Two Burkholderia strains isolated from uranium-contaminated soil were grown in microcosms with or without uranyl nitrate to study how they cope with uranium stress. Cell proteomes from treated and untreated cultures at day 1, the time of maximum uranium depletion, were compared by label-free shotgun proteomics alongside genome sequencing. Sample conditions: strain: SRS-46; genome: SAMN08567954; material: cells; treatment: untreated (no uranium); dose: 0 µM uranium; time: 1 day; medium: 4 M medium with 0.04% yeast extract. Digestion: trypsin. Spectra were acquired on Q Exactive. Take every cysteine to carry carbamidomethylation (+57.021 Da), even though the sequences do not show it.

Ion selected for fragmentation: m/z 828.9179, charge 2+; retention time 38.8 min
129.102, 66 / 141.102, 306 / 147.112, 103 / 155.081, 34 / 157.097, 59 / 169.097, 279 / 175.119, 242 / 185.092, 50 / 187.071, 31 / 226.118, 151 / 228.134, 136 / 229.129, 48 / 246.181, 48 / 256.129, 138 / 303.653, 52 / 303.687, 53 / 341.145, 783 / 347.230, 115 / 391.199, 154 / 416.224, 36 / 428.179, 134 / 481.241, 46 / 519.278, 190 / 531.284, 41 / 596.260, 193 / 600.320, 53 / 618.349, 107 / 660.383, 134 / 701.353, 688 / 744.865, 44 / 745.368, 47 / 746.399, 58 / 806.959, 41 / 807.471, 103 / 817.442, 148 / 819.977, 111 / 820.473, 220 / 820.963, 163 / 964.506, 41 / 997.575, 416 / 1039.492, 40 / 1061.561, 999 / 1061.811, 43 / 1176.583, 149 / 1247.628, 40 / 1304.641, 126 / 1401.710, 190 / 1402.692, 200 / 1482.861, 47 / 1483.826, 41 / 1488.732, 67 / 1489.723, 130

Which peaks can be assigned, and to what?
129.102: y1-H2O
141.102: a2
147.112: y1
155.081: PG internal
157.097: VG internal
169.097: b2
185.092: PS internal
187.071: AD internal
226.118: PGA internal
228.134: a3
246.181: y2
256.129: b3
341.145: PGAD internal
347.230: y3
481.241: b6
519.278: y5
531.284: y10++
596.260: b7
618.349: y6
701.353: y14++
744.865: y15++
745.368: y15++ 13C
746.399: y7
817.442: y8
964.506: y9
1039.492: b11
1061.561: y10
1176.583: y11
1247.628: y12
1304.641: y13
1401.710: y14
1488.732: y15

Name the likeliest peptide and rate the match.
APSPGADPFAQVGDTVK (prob. 99%)

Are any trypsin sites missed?
No, none.